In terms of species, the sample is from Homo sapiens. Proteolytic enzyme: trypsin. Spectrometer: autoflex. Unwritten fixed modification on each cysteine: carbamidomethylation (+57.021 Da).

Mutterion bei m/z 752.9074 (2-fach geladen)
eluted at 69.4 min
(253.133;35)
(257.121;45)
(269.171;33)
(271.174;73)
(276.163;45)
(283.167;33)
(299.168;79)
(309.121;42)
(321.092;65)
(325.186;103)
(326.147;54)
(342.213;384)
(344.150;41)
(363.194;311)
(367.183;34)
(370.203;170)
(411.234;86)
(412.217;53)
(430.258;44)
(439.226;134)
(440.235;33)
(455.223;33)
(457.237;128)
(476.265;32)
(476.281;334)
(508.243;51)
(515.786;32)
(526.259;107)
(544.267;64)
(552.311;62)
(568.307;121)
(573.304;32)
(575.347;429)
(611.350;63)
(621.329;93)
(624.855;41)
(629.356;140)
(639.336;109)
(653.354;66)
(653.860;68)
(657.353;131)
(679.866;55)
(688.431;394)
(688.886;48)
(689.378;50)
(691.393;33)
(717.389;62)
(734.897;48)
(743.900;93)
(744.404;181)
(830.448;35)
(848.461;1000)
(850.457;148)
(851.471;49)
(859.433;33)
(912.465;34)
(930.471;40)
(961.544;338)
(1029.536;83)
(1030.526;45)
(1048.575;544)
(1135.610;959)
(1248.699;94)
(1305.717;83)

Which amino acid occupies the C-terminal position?
R, that is, arginine.

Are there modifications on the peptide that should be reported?
No reportable modification.

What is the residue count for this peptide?
The peptide has 15 residues.

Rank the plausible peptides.
1. AGAGLSSLCLVLSTR | almost certain, 99%

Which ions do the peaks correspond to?
y2 276.163, y3 363.194, y4 476.281, y5 575.347, y6 688.431, y7 848.461, y8 961.544, y9 1048.575, y10 1135.610, y10++ 568.307, y11 1248.699, y11++ 624.855, y12 1305.717, y12++ 653.354, y13++ 688.886, y14++ 717.389, b4 257.121, b5 370.203, b6 457.237, b7 544.267, b8 657.353, b10 930.471, b11 1029.536, y7-H2O 830.448, y9-H2O++ 515.786, y13-H2O++ 679.866, b6-H2O 439.226, b7-H2O 526.259, b8-H2O 639.336, b10-H2O 912.465, a5 342.213, a8 629.356, precursor-H2O++ 743.900, precursor-NH3++ 744.404, int(GAGL) 299.168, y12++ 13C 653.860

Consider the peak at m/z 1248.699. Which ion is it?
The annotation at m/z 1248.699 is y11, which stands for the last 11 residues (LSSLCLVLSTR), charge 1+.

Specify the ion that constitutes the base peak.
The ion observed at m/z 848.461 is y7. It represents the last 7 residues (CLVLSTR), charge 1+.

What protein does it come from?
Putative hydrolase DDAH2 (DDAH2, O95865), residues 268 to 282.

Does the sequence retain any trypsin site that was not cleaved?
None were missed.